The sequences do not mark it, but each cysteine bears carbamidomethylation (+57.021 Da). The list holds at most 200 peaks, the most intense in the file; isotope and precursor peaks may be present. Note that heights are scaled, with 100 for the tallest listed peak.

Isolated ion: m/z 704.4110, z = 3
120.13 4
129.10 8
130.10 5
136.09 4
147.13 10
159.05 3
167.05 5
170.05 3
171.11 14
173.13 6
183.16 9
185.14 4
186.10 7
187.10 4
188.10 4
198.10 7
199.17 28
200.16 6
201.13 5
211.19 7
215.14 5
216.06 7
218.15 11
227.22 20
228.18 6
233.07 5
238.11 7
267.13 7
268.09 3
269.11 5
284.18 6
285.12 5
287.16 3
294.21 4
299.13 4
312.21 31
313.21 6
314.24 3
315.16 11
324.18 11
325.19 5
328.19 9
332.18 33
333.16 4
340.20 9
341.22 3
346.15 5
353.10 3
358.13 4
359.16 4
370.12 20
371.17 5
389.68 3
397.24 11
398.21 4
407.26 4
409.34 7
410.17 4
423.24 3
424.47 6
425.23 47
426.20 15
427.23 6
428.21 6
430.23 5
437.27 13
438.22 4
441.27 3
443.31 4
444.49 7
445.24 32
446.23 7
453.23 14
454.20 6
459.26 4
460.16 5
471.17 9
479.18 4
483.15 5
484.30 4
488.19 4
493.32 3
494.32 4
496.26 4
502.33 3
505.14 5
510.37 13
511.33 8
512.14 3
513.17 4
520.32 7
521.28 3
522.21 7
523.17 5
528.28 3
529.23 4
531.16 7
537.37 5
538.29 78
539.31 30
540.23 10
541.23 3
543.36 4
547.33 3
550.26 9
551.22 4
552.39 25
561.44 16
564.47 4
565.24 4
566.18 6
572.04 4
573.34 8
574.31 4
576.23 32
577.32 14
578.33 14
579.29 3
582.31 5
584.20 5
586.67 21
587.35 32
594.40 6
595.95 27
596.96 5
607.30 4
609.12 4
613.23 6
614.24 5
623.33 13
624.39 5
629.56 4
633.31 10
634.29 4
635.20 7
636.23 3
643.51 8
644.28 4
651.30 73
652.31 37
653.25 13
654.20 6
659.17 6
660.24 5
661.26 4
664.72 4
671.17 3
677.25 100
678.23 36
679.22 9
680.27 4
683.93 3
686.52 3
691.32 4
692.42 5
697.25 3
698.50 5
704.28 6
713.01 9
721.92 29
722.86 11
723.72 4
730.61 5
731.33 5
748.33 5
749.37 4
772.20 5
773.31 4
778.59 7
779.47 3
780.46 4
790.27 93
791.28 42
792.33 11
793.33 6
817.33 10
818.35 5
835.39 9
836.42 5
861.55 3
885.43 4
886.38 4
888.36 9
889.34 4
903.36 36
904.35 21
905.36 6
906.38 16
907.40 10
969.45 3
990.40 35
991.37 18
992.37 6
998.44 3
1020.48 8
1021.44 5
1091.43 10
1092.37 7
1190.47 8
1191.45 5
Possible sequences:
#1 TPIIIIPSANTSLITMLNAK - 99%
Elemental formula: C95H167N23O28S
Precursor mass error: +1.9 ppm
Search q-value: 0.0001
Protein: Hyrax (hyx, Q9VHI1)
Location: 378-397
Measured neutral mass: 2110.211 Da
Stretches of unproven order: T1-P2
Marked peaks: y1 = 147.13 | a2 = 171.11 | b2 = 199.17 | y2 = 218.15 | b3 = 312.21 | y3-NH3 = 315.16 | y3 = 332.18 | a4 = 397.24 | b4 = 425.23 | b4 iso1 = 426.20 | y4 = 445.24 | y4 iso1 = 446.23 | b5 = 538.29 | b5 iso1 = 539.31 | b11-H2O²⁺ = 552.39 | b11²⁺ = 561.44 | y5 = 576.23 | y5 iso1 = 577.32 | b12-H2O²⁺ = 595.95 | a6 = 623.33 | b6-H2O = 633.31 | b6-H2O iso1 = 634.29 | b6 = 651.30 | b6 iso1 = 652.31 | y6 = 677.25 | y6 iso1 = 678.23 | y14-H2O²⁺ = 721.92 | b7 = 748.33 | y7 = 790.27 | y7 iso1 = 791.28 | b8 = 835.39 | b8 iso1 = 836.42 | y8 = 903.36 | y8 iso1 = 904.35 | b9 = 906.38 | b9 iso1 = 907.40 | y9 = 990.40 | y9 iso1 = 991.37 | b10 = 1020.48 | b10 iso1 = 1021.44 | y10 = 1091.43 | y10 iso1 = 1092.37

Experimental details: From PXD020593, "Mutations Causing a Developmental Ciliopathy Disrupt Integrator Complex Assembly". Organisms in this study: Drosophila melanogaster and Homo sapiens. Recorded for this sample: strain: S2. The protease used was trypsin. The experiment used Orbitrap Fusion as its mass spectrometer. Expect fragment mass errors of up to 0.5 m/z.